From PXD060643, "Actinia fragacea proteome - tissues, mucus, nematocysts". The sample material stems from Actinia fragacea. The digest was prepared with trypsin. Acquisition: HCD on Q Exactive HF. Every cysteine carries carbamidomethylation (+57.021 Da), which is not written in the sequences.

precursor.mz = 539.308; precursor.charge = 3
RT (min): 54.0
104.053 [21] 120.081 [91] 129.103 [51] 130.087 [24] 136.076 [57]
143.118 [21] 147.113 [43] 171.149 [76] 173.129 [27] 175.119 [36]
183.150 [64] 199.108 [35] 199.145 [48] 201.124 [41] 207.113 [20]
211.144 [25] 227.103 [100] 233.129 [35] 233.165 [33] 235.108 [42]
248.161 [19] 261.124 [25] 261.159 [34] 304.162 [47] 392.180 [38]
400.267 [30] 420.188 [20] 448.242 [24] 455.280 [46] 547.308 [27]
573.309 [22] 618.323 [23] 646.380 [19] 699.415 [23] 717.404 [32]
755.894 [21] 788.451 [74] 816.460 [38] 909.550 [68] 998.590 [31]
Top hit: VVYAGQPIAAVVAETK
Confidence: near certain, 99%
Modified residues: none
Calculated mass: 1614.8981 Da
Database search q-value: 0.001
Protein: Xanthine dehydrogenase/oxidase-like isoform X1 (LOC116306789, A0A6P8IZV5)
Protein positions: 507-522
Residues whose order the peaks leave open: Y3-Q6, P7-I8, A13-E14
Fragment annotation: y1-H2O 129.10, y1-NH3 130.09, imm. Y 136.08, y1 147.11, a2 171.15, b2 199.15, y2 248.16, internal YAGQ 420.19, y4 448.24, y5 547.31, b6 618.32, y6 646.38, y7-H2O 699.42, y8 788.45, y10 998.59